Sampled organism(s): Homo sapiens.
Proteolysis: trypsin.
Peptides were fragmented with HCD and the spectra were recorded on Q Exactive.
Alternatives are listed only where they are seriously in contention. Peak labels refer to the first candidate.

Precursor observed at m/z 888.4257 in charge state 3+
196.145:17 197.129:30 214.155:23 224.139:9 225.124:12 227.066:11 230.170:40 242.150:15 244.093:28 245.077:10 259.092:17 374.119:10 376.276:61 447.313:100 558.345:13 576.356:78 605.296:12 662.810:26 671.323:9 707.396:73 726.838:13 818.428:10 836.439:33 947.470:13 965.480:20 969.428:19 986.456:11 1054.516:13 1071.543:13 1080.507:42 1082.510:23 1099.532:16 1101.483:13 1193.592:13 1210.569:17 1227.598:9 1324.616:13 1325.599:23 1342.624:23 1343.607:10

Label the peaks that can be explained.
y1+ at 376.28, y2+ at 447.31, y3+ at 576.36, y4+ at 707.40, y5+ at 836.44, y6+ at 965.48, y7+ at 1080.51, y8+ at 1193.59, b2+ at 242.15, b8+ at 986.46, b9+ at 1099.53, b10+ at 1227.60, b11+ at 1342.62, y3-H2O+ at 558.35, y5-H2O+ at 818.43, y6-H2O+ at 947.47, b2-H2O+ at 224.14, b2-NH3+ at 225.12, b8-NH3+ at 969.43, b10-NH3+ at 1210.57, b10-H2O++ at 605.30, b11-H2O+ at 1324.62, b11-NH3+ at 1325.60, b11-H2O++ at 662.81, b12-H2O++ at 726.84, a2+ at 214.16, a9+ at 1071.54, internal DE-H2O at 227.07, internal QD at 244.09, internal DE at 245.08, internal EE at 259.09, internal DEE at 374.12, intact tag at 230.17

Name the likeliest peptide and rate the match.
QLEEERNSLQDQLDEEMEAK(+229.16)
ID confidence: 99%
Competing matches: nothing close

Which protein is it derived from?
Myosin-11 (MYH11, P35749), residues 1340 to 1359.

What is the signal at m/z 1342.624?
m/z 1342.624, ion b11+, the first 11 residues (QLEEERNSLQD), charge 1+.

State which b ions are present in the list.
b2, b8, b9, b10 and b11.